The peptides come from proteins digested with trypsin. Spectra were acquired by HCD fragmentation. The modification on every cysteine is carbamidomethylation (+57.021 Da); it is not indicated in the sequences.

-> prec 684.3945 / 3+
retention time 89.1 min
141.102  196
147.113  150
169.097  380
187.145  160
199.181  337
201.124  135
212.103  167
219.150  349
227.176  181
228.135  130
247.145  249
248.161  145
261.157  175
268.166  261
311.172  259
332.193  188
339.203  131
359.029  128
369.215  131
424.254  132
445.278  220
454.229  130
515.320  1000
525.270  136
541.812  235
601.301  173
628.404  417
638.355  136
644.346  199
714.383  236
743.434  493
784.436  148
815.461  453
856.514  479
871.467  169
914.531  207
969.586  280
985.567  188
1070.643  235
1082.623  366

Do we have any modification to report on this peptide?
No, none to report.

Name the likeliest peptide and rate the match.
LLEMNLLAAPAVADAILANK, probability 99%

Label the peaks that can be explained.
147.113 is y1, 261.157 is y2, 332.193 is y3, 445.278 is y4, 815.461 is y8, 914.531 is y9, 985.567 is y10, 1082.623 is y11, 541.812 is y11^2+, 227.176 is b2, 601.301 is b5, 714.383 is b6, 199.181 is a2, 268.166 is int. PAV, 311.172 is int. AAPA, 339.203 is int. APAV, 454.229 is int. PAVAD, 525.270 is int. PAVADA

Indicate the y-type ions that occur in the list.
y1, y2, y3, y4, y8, y9, y10 and y11.